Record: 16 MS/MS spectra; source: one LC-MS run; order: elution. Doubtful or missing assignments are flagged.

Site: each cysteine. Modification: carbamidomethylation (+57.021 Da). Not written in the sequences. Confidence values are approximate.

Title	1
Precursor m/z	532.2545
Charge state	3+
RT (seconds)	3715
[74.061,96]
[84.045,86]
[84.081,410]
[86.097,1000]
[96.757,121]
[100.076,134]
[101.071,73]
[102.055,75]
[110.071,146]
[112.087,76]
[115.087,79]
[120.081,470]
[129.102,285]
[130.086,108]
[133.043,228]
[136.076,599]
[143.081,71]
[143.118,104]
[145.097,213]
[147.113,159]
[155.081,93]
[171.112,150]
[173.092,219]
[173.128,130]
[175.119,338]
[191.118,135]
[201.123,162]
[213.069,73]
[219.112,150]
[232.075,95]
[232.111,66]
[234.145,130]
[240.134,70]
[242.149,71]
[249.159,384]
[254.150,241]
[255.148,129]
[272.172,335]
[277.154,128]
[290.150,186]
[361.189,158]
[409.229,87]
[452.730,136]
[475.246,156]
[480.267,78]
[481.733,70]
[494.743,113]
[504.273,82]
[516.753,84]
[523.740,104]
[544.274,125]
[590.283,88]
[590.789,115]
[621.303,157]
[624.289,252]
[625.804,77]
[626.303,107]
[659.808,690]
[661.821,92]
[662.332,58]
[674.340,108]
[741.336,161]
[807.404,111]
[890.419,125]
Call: IYACVASRPGQCGR, high
Mods: only the fixed ones | Mass error: -5.5 ppm | Protein match: 40S ribosomal protein S8 (TRIADDRAFT_32098, B3SA16) | Precursor neutral mass: 1593.742 Da
Ions assigned: imm(Q-NH3) 84.045 | imm(L/I) 86.097 | imm(Q) 101.071 | imm(R-NH3) 112.087 | imm(C(cam)) 133.043 | imm(Y) 136.076 | y1 175.119 | a2 249.159 | b2 277.154 | y9²⁺ 494.743 | y10²⁺ 544.274 | y11²⁺ 624.289 | y12²⁺ 659.808 | y13²⁺ 741.336

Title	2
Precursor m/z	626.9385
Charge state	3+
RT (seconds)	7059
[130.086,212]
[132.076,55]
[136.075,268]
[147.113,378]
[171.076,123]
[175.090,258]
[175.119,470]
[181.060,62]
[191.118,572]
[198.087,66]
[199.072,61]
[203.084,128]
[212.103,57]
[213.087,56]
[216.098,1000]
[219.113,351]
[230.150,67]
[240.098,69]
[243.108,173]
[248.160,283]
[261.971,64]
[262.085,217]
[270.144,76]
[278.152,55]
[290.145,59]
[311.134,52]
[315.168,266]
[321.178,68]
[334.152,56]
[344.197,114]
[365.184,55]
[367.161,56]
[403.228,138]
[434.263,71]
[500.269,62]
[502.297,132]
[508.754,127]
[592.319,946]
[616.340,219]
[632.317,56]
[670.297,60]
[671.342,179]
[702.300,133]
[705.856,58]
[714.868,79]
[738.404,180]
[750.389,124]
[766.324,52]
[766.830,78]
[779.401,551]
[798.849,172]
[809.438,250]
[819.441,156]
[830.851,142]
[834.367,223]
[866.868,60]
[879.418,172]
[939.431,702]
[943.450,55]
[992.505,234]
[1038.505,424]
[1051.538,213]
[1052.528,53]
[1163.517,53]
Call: FAEQAERYDDM[+15.9949]AASMK, high
Mods: oxidation on M11 | Mass error: +0.7 ppm | Protein match: 14-3-3 domain-containing protein (TRIADDRAFT_63361, B3S468) | Precursor neutral mass: 1877.794 Da
Ions assigned: y1-NH3 130.086 | imm(Y) 136.075 | y1 147.113 | a2 191.118 | b2 219.113 | y2 278.152 | y3 365.184 | y12-CH4SO²⁺ 670.297 | y12²⁺ 702.300 | y13²⁺ 766.324 | y13²⁺+i 766.830 | y14-CH4SO²⁺ 798.849 | y14²⁺ 830.851
Looks chimeric with: TNVCYNVIDR (2+), giving y1 175.119 | b2 216.098 | y2 290.145 | b3 315.168 | y3 403.228 | y4 502.297 | y5 616.340 | y6 779.401 | y7 939.431 | y8 1038.505

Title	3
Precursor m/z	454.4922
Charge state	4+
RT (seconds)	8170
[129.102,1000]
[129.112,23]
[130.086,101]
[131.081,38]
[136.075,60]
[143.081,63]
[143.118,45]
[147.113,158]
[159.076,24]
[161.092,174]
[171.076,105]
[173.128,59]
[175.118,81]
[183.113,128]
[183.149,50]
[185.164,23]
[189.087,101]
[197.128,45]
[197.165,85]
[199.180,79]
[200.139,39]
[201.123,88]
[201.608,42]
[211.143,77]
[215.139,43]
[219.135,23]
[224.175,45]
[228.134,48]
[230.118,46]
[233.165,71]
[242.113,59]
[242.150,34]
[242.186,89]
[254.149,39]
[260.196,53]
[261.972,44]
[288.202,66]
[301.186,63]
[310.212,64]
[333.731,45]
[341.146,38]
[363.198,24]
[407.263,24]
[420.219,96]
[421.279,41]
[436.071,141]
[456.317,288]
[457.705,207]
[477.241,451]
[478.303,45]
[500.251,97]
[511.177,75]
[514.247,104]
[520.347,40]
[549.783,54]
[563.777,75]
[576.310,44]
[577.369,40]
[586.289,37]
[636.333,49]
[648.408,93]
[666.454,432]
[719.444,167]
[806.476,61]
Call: MDKSSIHDIVLVGGSTR, very high
Mods: none | Mass error: +2.2 ppm | Precursor neutral mass: 1813.940 Da
Ions assigned: imm(R) 129.112 | y1 175.118 | y4-H2O²⁺ 201.608 | y5-H2O²⁺ 230.118 | y3 363.198 | y4 420.219 | b8²⁺ 457.705 | y5 477.241 | b9²⁺ 514.247 | b10²⁺ 563.777 | y6 576.310

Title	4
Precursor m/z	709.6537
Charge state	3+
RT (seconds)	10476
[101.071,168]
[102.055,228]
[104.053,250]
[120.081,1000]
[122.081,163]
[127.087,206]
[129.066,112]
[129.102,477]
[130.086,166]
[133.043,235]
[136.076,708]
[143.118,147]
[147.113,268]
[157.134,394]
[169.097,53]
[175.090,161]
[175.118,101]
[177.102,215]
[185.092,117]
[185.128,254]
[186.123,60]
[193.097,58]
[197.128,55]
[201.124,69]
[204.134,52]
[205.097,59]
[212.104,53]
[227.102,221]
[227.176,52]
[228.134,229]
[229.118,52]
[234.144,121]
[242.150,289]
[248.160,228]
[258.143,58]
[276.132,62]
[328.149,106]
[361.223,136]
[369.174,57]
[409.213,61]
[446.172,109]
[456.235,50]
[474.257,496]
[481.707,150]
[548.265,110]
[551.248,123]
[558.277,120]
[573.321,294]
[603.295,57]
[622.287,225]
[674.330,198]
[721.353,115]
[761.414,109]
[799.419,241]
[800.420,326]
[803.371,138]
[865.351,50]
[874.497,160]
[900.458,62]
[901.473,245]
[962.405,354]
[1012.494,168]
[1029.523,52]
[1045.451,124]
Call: GAVCGIDLGTTNSCVAAM[+15.9949]EGK, high
Mods: oxidation on M18 | Mass error: -2.3 ppm | Protein match: Uncharacterized protein (TRIADDRAFT_64372, B3SBY2) | Precursor neutral mass: 2125.939 Da
Ions assigned: a2 101.071 | imm(E) 102.055 | imm(M) 104.053 | b2 129.066 | y1-H2O 129.102 | y1-NH3 130.086 | imm(C(cam)) 133.043 | y1 147.113 | y2-H2O 186.123 | y2 204.134 | b3 228.134 | y5 551.248 | y6 622.287 | y7 721.353
Looks chimeric with: KFIAVSDIYEPSDDGQESK (3+), giving y2 234.144 | y5 548.265 | b7 761.414 | y8 865.351 | b8 874.497 | y9 962.405

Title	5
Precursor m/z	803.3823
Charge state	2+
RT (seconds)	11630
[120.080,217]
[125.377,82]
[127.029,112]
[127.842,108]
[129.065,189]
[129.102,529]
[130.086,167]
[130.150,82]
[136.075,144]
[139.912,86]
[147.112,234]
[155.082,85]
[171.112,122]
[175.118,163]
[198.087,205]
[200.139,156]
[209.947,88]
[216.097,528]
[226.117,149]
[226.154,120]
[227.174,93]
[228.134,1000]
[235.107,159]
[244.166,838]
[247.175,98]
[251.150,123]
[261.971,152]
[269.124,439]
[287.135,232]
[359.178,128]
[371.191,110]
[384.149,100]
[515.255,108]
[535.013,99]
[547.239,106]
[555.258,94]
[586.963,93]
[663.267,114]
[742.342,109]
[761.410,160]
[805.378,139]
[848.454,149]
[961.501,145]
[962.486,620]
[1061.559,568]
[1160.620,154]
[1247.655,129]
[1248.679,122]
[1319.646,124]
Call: GASAINWTIM[+15.9949]EGDPK, high
Mods: oxidation on M10 | Mass error: -0.3 ppm | Protein match: 10-formyltetrahydrofolate dehydrogenase (TRIADDRAFT_37496, B3RUH8) | Precursor neutral mass: 1604.750 Da
Ions assigned: b2 129.065 | y1-H2O 129.102 | y1-NH3 130.086 | y1 147.112 | b3-H2O 198.087 | b3 216.097 | y2-H2O 226.154 | y2 244.166 | b4-H2O 269.124 | b4 287.135 | y7 805.378
Looks chimeric with: INMSVVNSSTGEVLR (2+), giving y1 175.118 | b2 228.134 | y7 761.410 | y9 962.486 | y10 1061.559 | y11 1160.620 | y12 1247.655

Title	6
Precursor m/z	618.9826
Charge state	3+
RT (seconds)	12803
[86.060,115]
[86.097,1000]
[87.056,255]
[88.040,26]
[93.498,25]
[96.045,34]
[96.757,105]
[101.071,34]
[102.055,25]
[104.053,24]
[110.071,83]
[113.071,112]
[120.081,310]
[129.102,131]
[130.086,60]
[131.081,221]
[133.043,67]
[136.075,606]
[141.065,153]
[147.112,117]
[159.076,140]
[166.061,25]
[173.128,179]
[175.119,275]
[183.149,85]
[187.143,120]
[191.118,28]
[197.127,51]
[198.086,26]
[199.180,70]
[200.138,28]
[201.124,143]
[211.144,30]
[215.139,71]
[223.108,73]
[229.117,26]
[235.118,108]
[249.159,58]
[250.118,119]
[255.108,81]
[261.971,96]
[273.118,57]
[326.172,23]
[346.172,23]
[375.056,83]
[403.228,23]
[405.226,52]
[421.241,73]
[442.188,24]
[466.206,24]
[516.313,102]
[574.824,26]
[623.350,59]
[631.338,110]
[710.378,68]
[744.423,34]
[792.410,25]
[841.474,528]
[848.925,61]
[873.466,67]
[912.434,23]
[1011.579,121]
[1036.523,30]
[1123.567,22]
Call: GTNYSSPHGIPIDLLDR, very high
Mods: none | Mass error: -0.6 ppm | Protein match: RuvB-like helicase (TRIADDRAFT_36940, B3RKS2) | Precursor neutral mass: 1853.926 Da
Ions assigned: imm(L/I) 86.097 | imm(N) 87.056 | imm(D) 88.040 | imm(H) 110.071 | a2 131.081 | imm(Y) 136.075 | b2-H2O 141.065 | b2 159.076 | y1 175.119 | IP-CO internal 183.149 | ID-CO internal 201.124 | IP internal 211.144 | ID internal 229.117 | PH internal 235.118 | b3-H2O 255.108 | b3 273.118 | PID internal 326.172 | y3 403.228 | PHGI internal 405.226 | y7²⁺ 421.241 | b9-H2O²⁺ 442.188 | y4 516.313 | y10²⁺ 574.824 | y11²⁺ 623.350 | y5 631.338 | y13²⁺ 710.378 | y6 744.423 | y7 841.474 | y9 1011.579

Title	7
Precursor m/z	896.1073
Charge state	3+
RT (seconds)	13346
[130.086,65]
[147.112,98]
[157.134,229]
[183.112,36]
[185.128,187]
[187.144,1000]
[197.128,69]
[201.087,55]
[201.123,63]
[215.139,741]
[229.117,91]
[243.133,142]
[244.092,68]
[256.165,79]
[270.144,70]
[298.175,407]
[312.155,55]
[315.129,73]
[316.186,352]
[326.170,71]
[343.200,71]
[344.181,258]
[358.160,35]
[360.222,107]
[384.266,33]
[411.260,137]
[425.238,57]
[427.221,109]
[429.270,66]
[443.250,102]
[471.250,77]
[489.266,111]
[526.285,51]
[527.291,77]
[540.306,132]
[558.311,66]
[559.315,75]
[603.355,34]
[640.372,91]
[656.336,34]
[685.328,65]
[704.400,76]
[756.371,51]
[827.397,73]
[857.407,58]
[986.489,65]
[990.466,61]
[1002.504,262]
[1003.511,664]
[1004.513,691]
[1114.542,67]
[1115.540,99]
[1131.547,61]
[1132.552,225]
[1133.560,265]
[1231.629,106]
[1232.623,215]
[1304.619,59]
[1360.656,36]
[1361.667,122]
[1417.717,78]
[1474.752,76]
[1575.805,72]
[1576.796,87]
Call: ALAENSGVNANEVISNLYAAHQTGDK, high
Mods: none | Mass error: +0.2 ppm | Protein match: T-complex protein 1 subunit theta (TRIADDRAFT_25783, B3RYD2) | Precursor neutral mass: 2685.300 Da
Ions assigned: y1-NH3 130.086 | y1 147.112 | a2 157.134 | b2 185.128 | b3 256.165 | y6 685.328 | y7 756.371 | y8 827.397 | y9 990.466 | y12 1304.619 | y13 1417.717

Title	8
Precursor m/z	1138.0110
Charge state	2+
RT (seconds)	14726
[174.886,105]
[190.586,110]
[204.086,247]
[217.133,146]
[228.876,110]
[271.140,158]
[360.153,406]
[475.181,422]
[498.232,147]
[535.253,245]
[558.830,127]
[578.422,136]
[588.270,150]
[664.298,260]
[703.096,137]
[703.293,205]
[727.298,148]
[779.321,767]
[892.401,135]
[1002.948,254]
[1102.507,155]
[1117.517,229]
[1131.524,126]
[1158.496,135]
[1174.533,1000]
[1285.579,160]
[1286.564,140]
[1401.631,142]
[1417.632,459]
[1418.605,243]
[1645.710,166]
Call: VGNPFDDIDQGPQIDEEQMK, high
Mods: none | Mass error: -1.6 ppm | Protein match: Aldehyde dehydrogenase domain-containing protein (TRIADDRAFT_37388, B3RSM9) | Precursor neutral mass: 2274.007 Da
Ions assigned: b3 271.140 | PFD internal 360.153 | PFDD internal 475.181 | b5-NH3 498.232 | y4 535.253 | y5 664.298 | PFDDID internal 703.293 | b7-H2O 727.298 | y6 779.321 | y7 892.401 | y17²⁺ 1002.948 | y9 1117.517 | b11 1158.496 | y10 1174.533 | y11-NH3 1285.579 | y12 1417.632 | y14 1645.710

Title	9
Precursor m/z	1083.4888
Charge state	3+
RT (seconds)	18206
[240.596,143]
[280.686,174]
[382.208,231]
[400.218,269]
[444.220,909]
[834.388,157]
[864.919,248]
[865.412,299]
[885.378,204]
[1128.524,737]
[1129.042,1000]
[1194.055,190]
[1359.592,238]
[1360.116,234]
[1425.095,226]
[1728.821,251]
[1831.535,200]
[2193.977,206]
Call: ANLTMGNCMPIGEMPEGTVVCGVEEKPGDR, low
Precursor neutral mass: 3247.445 Da
Ions assigned: b4-H2O 382.208 | b4 400.218 | y4 444.220 | y16²⁺ 864.919 | y21²⁺ 1128.524 | y22²⁺ 1194.055 | y25²⁺ 1359.592 | y16 1728.821

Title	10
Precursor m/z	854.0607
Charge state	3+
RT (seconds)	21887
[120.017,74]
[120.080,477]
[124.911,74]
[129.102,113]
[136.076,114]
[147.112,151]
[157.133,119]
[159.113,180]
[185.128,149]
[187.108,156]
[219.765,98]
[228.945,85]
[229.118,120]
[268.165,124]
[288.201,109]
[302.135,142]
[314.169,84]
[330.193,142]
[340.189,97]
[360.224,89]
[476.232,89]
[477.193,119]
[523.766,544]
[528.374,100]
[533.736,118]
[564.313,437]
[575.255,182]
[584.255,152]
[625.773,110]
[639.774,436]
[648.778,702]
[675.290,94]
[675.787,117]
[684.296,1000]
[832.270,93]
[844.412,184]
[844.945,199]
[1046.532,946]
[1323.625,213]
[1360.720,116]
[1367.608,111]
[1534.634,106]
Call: SVEM[+15.9949]HHESLTEAFPGDNVGFNVK, high
Mods: oxidation on M4 | Mass error: -3.8 ppm | Precursor neutral mass: 2559.160 Da
Ions assigned: imm(F) 120.080 | y1-H2O 129.102 | y1 147.112 | a2 159.113 | b2 187.108 | VE internal 229.118 | TEA internal 302.135 | y3 360.224 | b8²⁺ 477.193 | y10²⁺ 523.766 | b9²⁺ 533.736 | y5 564.313 | b10-H2O²⁺ 575.255 | b10²⁺ 584.255 | b11-H2O²⁺ 639.774 | b11²⁺ 648.778 | b12-H2O²⁺ 675.290 | b12-H2O²⁺+i 675.787 | b12²⁺ 684.296 | y10 1046.532 | b12 1367.608

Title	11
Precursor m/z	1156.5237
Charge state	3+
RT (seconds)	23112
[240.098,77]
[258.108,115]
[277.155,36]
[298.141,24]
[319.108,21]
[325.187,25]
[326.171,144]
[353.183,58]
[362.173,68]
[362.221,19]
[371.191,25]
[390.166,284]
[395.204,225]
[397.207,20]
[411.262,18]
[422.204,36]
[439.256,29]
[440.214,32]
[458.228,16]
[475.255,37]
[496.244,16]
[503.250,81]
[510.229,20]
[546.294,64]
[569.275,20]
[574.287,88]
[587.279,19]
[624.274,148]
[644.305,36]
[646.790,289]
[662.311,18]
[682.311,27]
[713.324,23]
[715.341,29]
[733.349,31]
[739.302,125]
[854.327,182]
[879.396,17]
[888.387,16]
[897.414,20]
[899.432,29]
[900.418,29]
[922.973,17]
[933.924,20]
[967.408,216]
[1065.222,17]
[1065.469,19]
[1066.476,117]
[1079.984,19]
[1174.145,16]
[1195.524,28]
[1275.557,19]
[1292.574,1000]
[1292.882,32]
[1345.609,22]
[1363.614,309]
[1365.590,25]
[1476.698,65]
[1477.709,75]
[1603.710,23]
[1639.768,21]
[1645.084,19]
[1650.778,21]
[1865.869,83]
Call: EQISFGATTTTFCGTPEYLAPEVLDDNDYGR, very high
Mods: only the fixed ones | Mass error: -0.5 ppm | Protein match: non-specific serine/threonine protein kinase (TRIADDRAFT_51134, B3SCA2) | Precursor neutral mass: 3466.549 Da
Ions assigned: b2-H2O 240.098 | b2 258.108 | YL internal 277.155 | APE internal 298.141 | CGT internal 319.108 | PEV internal 326.171 | b3-H2O 353.183 | b3 371.191 | PEY internal 390.166 | y3 395.204 | APEV internal 397.207 | PEVL internal 439.256 | b4-H2O 440.214 | b4 458.228 | PEYL internal 503.250 | y4 510.229 | PEYLA internal 574.287 | b5-H2O 587.279 | y5 624.274 | b6-H2O 644.305 | y11²⁺ 646.790 | b6 662.311 | y12²⁺ 682.311 | b7-H2O 715.341 | b7 733.349 | y6 739.302 | y7 854.327 | y8 967.408 | y9 1066.476 | y10 1195.524 | y11-NH3 1275.557 | y11 1292.574 | y12-H2O 1345.609 | y12 1363.614 | y13 1476.698 | y13+i 1477.709 | y14 1639.768 | y16 1865.869

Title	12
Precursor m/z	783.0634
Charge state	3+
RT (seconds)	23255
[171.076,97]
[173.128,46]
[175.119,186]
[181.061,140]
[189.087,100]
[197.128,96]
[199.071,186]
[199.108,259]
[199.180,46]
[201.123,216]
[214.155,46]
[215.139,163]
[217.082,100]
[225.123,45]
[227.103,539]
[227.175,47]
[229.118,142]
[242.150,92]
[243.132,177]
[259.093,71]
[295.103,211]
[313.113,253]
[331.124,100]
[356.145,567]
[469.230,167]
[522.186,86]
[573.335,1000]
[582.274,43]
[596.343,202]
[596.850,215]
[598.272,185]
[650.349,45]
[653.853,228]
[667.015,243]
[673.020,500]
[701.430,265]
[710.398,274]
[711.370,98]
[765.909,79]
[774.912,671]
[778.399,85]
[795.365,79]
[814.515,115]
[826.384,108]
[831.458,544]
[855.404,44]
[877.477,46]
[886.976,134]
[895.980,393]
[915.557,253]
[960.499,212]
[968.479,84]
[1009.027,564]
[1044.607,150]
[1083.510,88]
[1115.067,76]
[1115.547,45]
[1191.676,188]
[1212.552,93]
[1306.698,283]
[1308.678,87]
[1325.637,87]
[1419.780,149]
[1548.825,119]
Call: ESNPEEIEIDFETLKPSTLR, very high
Mods: none | Mass error: +4.0 ppm | Protein match: Uncharacterized protein (TRIADDRAFT_20501, B3RN78) | Precursor neutral mass: 2346.168 Da
Ions assigned: y1 175.119 | a2 189.087 | TL-H2O internal 197.128 | b2-H2O 199.071 | PE-CO internal 199.108 | ID-CO internal 201.123 | TL internal 215.139 | b2 217.082 | EI-H2O internal 225.123 | PE internal 227.103 | ID internal 229.118 | EI internal 243.132 | EE internal 259.093 | b3-H2O 313.113 | b3 331.124 | PEE internal 356.145 | PEEI internal 469.230 | y5 573.335 | y10²⁺ 596.343 | y10²⁺+i 596.850 | PEEIE internal 598.272 | y11²⁺ 653.853 | y17³⁺ 673.020 | y6 701.430 | y12²⁺ 710.398 | y13-H2O²⁺ 765.909 | y13²⁺ 774.912 | y7 814.515 | y14²⁺ 831.458 | y15-H2O²⁺ 886.976 | y15²⁺ 895.980 | y8 915.557 | y16²⁺ 960.499 | y17²⁺ 1009.027 | y9 1044.607 | y10 1191.676 | y11 1306.698 | y12 1419.780 | y13 1548.825

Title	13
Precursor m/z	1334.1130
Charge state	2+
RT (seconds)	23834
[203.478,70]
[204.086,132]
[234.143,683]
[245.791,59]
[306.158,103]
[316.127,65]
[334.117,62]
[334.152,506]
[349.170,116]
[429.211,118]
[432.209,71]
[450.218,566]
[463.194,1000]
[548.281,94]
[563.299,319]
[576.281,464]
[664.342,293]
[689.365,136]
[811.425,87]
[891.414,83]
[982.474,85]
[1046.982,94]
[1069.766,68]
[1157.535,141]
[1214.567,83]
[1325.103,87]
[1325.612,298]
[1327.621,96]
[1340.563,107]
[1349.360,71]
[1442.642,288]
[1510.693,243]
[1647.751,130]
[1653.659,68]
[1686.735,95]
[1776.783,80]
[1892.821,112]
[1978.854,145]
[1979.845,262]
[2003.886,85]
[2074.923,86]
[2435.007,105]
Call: FWEIISDEHGLDNEGNFTLTDSK, very high
Mods: none | Mass error: -0.8 ppm | Protein match: Tubulin beta chain (TRIADDRAFT_22309, B3RS67) | Precursor neutral mass: 2666.211 Da
Ions assigned: y2 234.143 | a2 306.158 | WE internal 316.127 | b2 334.152 | y3 349.170 | WEI internal 429.211 | y4-H2O 432.209 | y4 450.218 | b3 463.194 | a4 548.281 | y5 563.299 | b4 576.281 | y6 664.342 | b5 689.365 | y7 811.425 | b7 891.414 | y9 982.474 | b9 1157.535 | b10 1214.567 | prec-H2O²⁺ 1325.103 | prec-NH3²⁺ 1325.612 | b11 1327.621 | y12 1340.563 | b12 1442.642 | y14 1510.693 | y15 1647.751 | y16 1776.783 | y18 1978.854 | y18+i 1979.845 | b17 2003.886 | y19-NH3 2074.923

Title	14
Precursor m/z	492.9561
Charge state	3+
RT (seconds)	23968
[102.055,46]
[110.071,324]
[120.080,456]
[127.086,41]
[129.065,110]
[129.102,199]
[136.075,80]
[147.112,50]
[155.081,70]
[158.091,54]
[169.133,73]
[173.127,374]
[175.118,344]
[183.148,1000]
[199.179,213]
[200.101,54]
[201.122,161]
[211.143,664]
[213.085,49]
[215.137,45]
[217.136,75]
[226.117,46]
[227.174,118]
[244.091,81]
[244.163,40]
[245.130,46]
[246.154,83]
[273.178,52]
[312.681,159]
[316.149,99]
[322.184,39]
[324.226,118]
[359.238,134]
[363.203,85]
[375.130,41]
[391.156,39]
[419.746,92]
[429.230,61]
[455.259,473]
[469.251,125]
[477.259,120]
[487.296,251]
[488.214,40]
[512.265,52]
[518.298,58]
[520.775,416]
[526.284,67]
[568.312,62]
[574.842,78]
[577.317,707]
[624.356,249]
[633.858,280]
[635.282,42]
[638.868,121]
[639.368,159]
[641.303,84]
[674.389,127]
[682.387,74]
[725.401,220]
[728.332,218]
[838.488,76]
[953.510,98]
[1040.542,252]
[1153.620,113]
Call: IPLLSDITHQIAR, very high
Mods: none | Mass error: +0.3 ppm | Protein match: thioredoxin-dependent peroxiredoxin (TRIADDRAFT_37785, B3RX50) | Precursor neutral mass: 1475.846 Da
Ions assigned: imm(H) 110.071 | y1-NH3 158.091 | LS-CO internal 173.127 | y1 175.118 | a2 183.148 | LL-CO internal 199.179 | LS internal 201.122 | b2 211.143 | IT internal 215.137 | LL internal 227.174 | y2 246.154 | y5²⁺ 312.681 | LSD internal 316.149 | b3 324.226 | y3 359.238 | y6²⁺ 363.203 | y7²⁺ 419.746 | LLSD internal 429.230 | y12³⁺ 455.259 | y8²⁺ 477.259 | y4 487.296 | y9-NH3²⁺ 512.265 | y9²⁺ 520.775 | PLLSD internal 526.284 | y10-H2O²⁺ 568.312 | y10²⁺ 577.317 | y5 624.356 | y11²⁺ 633.858 | b6 639.368 | y12²⁺ 682.387 | y6 725.401 | y7 838.488 | y8 953.510 | y9 1040.542 | y10 1153.620

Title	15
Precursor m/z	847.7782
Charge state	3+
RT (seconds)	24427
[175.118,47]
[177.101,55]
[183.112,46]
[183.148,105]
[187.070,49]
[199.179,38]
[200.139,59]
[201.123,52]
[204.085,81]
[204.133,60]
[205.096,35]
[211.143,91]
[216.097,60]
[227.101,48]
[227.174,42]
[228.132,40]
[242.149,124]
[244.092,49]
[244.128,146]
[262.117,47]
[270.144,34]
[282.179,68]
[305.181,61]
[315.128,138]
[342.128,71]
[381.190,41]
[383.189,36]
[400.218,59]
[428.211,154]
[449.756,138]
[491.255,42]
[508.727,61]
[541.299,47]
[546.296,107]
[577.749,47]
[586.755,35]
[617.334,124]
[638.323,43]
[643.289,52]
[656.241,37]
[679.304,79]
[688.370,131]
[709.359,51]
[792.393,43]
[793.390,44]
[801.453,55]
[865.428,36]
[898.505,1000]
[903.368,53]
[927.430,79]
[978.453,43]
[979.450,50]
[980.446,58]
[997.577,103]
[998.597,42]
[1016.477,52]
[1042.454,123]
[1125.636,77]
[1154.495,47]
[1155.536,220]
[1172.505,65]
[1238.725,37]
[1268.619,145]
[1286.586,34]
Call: TNTNDLDELSSLLQVPLAAGTVNR, high
Mods: none | Mass error: +1.8 ppm | Protein match: Eukaryotic translation initiation factor 6 (EIF6, B3RIN6) | Precursor neutral mass: 2540.313 Da
Ions assigned: y1 175.118 | b2 216.097 | PLA internal 282.179 | y9²⁺ 449.756 | y5 546.296 | y6 617.334 | y7 688.370 | y8 801.453 | y9 898.505 | b8 903.368 | y10 997.577 | y11 1125.636 | b11-H2O 1172.505 | y12 1238.725
Looks chimeric with: DAAGLILDSMAFASTGR (2+), giving b2 187.070 | b4 315.128 | b5 428.211 | y5 491.255 | b6 541.299 | y6 638.323 | y7 709.359 | y9 927.430 | y10 1042.454 | y11 1155.536 | y12 1268.619

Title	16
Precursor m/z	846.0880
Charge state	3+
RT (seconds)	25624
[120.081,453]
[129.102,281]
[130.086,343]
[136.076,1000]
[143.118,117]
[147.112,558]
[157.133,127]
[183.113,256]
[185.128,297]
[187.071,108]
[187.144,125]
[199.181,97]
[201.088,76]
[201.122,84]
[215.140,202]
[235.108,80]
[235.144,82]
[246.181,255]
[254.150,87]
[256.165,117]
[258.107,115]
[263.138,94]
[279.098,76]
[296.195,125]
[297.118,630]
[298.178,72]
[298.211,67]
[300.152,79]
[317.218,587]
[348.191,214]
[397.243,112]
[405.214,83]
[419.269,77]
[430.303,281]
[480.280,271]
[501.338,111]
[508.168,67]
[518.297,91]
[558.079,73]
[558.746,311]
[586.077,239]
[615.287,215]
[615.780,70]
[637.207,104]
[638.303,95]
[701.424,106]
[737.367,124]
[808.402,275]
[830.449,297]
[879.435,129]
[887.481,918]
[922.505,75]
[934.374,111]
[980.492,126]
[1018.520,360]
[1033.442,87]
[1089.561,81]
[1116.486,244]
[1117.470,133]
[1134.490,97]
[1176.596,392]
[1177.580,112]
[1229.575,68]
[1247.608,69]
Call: YDNDEPSLVTILSAMGEEAAIAVK, very high
Mods: none | Mass error: +0.3 ppm | Protein match: Eukaryotic translation initiation factor 5A (TRIADDRAFT_27257, B3RZU6) | Precursor neutral mass: 2535.242 Da
Ions assigned: y1-H2O 129.102 | y1-NH3 130.086 | imm(Y) 136.076 | y1 147.112 | AI-CO internal 157.133 | SL-H2O internal 183.113 | AI internal 185.128 | GE internal 187.071 | TI-CO internal 187.144 | EA internal 201.088 | SL internal 201.122 | TI internal 215.140 | y2 246.181 | AAI internal 256.165 | b2 279.098 | PSL internal 298.178 | y3 317.218 | PSLV internal 397.243 | y4 430.303 | y5 501.338 | b4 508.168 | b5 637.207 | y7 701.424 | y8 830.449 | y9 887.481 | b8 934.374 | y10 1018.520 | b9 1033.442 | y11 1089.561 | b10-H2O 1116.486 | b10-NH3 1117.470 | b10 1134.490 | y12 1176.596 | b11-H2O 1229.575

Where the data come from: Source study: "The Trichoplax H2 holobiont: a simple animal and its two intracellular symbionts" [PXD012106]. Species: Trichoplax sp. H2. Recorded for this sample: material: whole animals. Digestion protease: trypsin. Setup: Q Exactive, HCD.